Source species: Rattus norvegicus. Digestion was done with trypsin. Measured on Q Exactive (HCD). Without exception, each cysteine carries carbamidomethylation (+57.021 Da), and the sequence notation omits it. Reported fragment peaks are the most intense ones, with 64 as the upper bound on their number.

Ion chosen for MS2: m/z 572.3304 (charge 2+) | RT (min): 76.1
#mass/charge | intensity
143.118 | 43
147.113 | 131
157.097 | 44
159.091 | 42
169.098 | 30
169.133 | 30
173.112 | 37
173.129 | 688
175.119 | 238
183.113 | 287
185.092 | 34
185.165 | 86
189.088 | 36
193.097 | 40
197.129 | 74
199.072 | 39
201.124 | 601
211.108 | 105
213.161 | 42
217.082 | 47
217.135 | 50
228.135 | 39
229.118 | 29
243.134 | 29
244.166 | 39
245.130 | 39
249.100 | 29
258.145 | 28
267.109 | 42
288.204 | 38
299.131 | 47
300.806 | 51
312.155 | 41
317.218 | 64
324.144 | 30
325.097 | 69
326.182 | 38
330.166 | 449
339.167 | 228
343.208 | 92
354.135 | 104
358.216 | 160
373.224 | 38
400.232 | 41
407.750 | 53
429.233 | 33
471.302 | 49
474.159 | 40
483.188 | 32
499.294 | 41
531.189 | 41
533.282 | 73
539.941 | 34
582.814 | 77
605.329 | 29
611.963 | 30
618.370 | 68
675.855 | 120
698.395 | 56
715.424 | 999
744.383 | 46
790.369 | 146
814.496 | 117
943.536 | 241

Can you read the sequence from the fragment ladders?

Precursor m/z 572.3304, charge 2+, neutral mass 1142.646 Da.

y series, read from the C-terminus, starting from water plus a proton (19.018):
y1 175.119: +156.101 = R
y3 343.208: +168.089 = a gap (could be A + P, in either order)
y4 471.302: +128.094 = K
y5 618.370: +147.068 = F
y6 715.424: +97.054 = P
y7 814.496: +99.072 = V
y8 943.536: +129.040 = E
Delta mass, final y ion to intact peptide (MH+): 200.12 = a gap (could be L/I + S, or T + V, in either order)

Take a proton (1.007) as the start and read the b series from the N-terminus:
b2 201.124: +200.117 = a gap (could be L/I + S, or T + V, in either order)
b3 330.166: +129.042 = E
b4 429.233: +99.067 = V

These singly charged ions give only part of the sequence: (200.117 Da)EVPFK(168.089 Da)R.

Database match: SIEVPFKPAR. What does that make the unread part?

200.117: SI, 200.116 by calculation
168.089: PA, 168.090 by calculation
The peptide's calculated mass is 1142.645 Da.

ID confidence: 0.99
Annotation:
175.12 → y1
343.21 → y3
471.30 → y4
618.37 → y5
715.42 → y6
358.22 → y6^2
814.50 → y7
407.75 → y7^2
943.54 → y8
201.12 → b2
330.17 → b3
429.23 → b4
326.18 → y3-NH3
698.40 → y6-NH3
183.11 → b2-H2O
312.16 → b3-H2O
173.13 → a2
169.10 → internal-PA
169.13 → internal-VP-CO
197.13 → internal-VP
211.11 → internal-EV-H2O
217.14 → internal-PF-CO
229.12 → internal-EV
243.13 → internal-IE
245.13 → internal-PF
373.22 → internal-PFK